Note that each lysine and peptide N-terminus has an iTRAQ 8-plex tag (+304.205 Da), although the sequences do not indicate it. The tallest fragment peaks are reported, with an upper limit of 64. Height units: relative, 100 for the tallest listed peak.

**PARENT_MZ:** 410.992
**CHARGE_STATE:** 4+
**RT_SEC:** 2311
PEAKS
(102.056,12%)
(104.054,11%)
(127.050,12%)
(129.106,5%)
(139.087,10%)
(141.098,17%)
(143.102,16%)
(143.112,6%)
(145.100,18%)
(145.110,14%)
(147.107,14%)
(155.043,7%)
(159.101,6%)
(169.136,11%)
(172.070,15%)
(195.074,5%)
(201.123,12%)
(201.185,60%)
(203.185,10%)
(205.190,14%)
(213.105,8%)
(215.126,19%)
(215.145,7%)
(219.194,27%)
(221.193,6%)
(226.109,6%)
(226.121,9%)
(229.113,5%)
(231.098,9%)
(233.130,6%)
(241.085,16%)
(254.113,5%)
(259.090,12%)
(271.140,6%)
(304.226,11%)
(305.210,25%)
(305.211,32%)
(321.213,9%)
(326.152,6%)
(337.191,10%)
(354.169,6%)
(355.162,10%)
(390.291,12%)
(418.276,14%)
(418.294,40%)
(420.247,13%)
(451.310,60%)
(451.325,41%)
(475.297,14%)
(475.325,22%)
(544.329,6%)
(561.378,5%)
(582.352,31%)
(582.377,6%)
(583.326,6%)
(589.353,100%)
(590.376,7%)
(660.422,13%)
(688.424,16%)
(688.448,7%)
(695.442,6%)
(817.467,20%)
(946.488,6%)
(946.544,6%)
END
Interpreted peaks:
102.056: imm. E
104.054: imm. M
271.140: int(GNV)
305.211: intact tag
390.291: a1
418.294: b1
451.325: y1
475.325: b2
561.378: a3
582.352: y2
589.353: b3
660.422: a4
688.424: b4
695.442: y3
817.467: b5
946.488: b6
Peptide candidates:
- IGNVEELMK	0.99
Modifications: only the fixed ones; Theoretical neutral mass: 1639.9429 Da; Intensity explained: 38%; Bond coverage: 8 of 8; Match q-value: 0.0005; Protein match: Iron-sulfur cluster carrier protein (TEU_06245, A0A097QU08); Protein positions: 224-232; Organism: Thermococcus eurythermalis; Order taken from the database: none

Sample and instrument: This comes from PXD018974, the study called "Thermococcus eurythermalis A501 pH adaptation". Species of origin: Thermococcus eurythermalis. The sample: strain: A501; material: cells; medium: Thermococcales rich medium; time: mid-exponential phase; mixed conditions: pH 4, pH 7 (control), pH 9; genome: CP008887-CP008888. Proteins were digested with trypsin. The data come from TripleTOF 5600.